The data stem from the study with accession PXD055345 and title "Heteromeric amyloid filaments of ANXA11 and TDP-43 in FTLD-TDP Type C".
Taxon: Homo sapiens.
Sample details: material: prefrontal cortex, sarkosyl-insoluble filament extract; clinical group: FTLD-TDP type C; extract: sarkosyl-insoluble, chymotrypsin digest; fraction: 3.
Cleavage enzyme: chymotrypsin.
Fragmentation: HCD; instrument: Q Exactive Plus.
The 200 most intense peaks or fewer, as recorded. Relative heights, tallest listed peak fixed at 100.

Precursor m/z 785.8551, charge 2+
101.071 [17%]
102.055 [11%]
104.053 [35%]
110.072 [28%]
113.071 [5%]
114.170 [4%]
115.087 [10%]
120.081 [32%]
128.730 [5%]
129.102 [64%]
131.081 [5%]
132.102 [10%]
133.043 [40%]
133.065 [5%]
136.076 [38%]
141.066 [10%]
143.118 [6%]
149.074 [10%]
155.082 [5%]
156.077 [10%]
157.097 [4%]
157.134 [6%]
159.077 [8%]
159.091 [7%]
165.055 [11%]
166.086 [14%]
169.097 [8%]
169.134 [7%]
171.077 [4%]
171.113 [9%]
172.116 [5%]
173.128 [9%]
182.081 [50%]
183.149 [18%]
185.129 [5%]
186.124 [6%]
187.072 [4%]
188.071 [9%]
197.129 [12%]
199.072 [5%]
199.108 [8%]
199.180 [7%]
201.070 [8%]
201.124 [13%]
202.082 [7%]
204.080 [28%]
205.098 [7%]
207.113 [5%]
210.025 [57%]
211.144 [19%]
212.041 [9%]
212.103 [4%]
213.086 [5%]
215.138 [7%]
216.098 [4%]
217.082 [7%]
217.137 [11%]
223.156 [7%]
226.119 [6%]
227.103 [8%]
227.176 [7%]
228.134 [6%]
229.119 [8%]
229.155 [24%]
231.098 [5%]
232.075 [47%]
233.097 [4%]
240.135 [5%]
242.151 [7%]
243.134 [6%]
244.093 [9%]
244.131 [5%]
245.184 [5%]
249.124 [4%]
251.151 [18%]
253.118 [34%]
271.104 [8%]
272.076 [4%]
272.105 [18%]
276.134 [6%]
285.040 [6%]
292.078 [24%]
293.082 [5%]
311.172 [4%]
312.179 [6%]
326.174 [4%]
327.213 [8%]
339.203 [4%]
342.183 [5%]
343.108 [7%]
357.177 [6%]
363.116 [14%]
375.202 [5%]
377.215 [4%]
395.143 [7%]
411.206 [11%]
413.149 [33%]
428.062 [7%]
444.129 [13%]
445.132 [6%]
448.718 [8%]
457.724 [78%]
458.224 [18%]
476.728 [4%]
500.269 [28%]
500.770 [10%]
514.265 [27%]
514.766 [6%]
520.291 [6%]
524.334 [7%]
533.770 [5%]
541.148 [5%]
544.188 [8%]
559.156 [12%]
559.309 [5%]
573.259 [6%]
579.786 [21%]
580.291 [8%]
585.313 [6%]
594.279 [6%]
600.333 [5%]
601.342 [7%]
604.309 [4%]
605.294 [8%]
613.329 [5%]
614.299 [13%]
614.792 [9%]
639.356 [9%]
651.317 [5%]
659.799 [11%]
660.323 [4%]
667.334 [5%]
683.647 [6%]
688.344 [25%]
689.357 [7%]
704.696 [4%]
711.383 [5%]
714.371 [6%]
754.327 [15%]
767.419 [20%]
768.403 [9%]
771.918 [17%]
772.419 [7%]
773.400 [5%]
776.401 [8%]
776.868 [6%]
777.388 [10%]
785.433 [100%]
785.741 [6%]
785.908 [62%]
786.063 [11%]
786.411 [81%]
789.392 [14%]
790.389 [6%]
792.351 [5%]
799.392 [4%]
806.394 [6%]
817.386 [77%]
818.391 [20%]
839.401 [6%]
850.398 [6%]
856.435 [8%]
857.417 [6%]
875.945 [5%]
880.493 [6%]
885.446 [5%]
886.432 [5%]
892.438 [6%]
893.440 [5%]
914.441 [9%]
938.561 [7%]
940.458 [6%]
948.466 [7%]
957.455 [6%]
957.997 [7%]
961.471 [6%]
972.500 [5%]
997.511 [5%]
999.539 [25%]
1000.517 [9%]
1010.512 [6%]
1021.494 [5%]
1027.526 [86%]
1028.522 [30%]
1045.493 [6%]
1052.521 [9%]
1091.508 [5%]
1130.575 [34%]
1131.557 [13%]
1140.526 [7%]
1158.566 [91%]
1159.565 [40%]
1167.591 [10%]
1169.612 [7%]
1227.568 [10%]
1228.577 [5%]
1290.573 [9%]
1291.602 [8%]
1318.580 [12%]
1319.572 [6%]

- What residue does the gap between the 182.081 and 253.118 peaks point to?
  The two peaks differ by 71.037; this matches alanine (A), residue mass 71.037.

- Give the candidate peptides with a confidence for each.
  1. LGRMTEEPLMC[Carbamidomethyl]AY - 99%

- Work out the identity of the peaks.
  102.055 imm(E), 104.053 imm(M), 133.043 imm(C(cam)), 136.076 imm(Y), 143.118 a2, 171.113 b2, 182.081 y1, 253.118 y2, 327.213 b3, 342.183 int. PLM, 363.116 int. MC[Carbamidomethyl]A, 413.149 y3, 448.718 b8-H2O 2+, 457.724 b8 2+, 458.224 b8 2+ isotope, 514.265 b9 2+, 514.766 b9 2+ isotope, 544.188 y4, 579.786 b10 2+, 580.291 b10 2+ isotope, 659.799 b11 2+, 688.344 b6, 754.327 y6, 789.392 a7, 790.389 a7 isotope, 817.386 b7, 818.391 b7 isotope, 914.441 b8, 1027.526 b9, 1028.522 b9 isotope, 1130.575 a10, 1158.566 b10, 1159.565 b10 isotope

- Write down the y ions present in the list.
  y1, y2, y3, y4 and y6.

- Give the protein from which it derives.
  Medium-chain specific acyl-CoA dehydrogenase, mitochondrial (ACADM, P11310), residues 146 to 158.

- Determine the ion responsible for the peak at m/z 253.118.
  The identity of the m/z 253.118 peak is y2: the last 2 residues (AY), charge 1+.